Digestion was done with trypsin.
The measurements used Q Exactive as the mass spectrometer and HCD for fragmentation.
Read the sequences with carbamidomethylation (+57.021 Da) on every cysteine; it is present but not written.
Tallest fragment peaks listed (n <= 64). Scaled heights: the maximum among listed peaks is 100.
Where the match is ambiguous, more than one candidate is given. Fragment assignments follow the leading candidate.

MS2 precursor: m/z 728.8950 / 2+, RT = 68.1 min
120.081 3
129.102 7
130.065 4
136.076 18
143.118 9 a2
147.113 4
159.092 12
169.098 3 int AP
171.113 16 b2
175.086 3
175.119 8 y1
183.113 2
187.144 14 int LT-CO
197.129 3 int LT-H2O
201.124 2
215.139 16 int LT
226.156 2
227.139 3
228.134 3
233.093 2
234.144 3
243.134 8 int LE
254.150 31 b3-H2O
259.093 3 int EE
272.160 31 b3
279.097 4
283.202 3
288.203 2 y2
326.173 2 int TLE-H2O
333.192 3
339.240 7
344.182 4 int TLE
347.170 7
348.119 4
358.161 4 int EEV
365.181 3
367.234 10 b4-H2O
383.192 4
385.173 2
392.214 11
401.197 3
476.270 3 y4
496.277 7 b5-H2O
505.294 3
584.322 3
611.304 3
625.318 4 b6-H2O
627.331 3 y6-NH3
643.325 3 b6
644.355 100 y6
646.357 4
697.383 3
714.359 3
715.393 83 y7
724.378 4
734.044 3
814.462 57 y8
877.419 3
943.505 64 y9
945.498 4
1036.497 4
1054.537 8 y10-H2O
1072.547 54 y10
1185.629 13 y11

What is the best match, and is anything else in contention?
GLTLEEVAPAGMLR
P(correct): 99%

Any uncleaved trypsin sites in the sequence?
It has none.

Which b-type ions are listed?
b2, b3 and b6.